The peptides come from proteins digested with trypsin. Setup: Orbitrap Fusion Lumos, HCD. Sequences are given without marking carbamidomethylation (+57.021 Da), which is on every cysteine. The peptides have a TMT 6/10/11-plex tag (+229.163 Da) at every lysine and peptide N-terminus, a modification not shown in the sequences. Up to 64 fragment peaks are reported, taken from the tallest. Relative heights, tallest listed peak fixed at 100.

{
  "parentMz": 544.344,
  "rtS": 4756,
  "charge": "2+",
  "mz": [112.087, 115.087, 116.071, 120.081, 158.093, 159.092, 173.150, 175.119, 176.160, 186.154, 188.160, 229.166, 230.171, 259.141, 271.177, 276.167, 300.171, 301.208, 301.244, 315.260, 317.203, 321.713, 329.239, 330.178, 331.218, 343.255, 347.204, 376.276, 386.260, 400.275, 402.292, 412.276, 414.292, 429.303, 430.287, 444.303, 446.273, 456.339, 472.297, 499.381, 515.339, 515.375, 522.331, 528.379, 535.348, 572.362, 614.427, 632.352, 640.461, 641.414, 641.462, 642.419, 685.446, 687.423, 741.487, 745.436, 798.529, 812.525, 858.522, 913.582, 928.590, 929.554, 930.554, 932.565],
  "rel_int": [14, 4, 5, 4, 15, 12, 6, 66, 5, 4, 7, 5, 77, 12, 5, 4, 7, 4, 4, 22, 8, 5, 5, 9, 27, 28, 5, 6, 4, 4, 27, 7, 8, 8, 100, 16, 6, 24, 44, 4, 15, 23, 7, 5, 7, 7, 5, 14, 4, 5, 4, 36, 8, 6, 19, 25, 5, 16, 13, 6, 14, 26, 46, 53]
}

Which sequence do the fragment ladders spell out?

The precursor at m/z 544.344 with charge 2+ has a neutral mass of 1086.673 Da.

From the C-terminus, the y series, with water plus one proton (19.018) as its origin:
y1 175.119: +156.101 = R
y2 276.167: +101.048 = T
y3 347.204: +71.037 = A
y4 446.273: +99.069 = V
y5 632.352: +186.079 = W
y6 745.436: +113.084 = L/I
From: last y ion; to: whole peptide (MH+); difference: 342.24 = L/I with the terminal +229.16

b ladder, read from the N-terminal end, beginning with a proton (1.007):
b1 343.255: +342.248 = L/I with the terminal +229.16
b2 456.339: +113.084 = L/I
b3 642.419: +186.080 = W
b4 741.487: +99.068 = V
b5 812.525: +71.038 = A
Between the last b ion and the whole peptide (MH+ - H2O): 257.15 = possibly R + T (order not shown)

The matched peptide reads LLWVATR and has a calculated mass of 1086.675 Da. Caveat: nothing in these steps tells L from I.

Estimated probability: 99%
Ion assignments:
ion	m/z
immonium R-NH3	112.087
y1-NH3	158.093
immonium W	159.092
y1	175.119
tag ion	230.171
y2-NH3	259.141
y2	276.167
a1	315.260
y3-NH3	330.178
b1	343.255
y3	347.204
y4	446.273
b2	456.339
a3	614.427
y5	632.352
b3	642.419
b4	741.487
y6	745.436
b5	812.525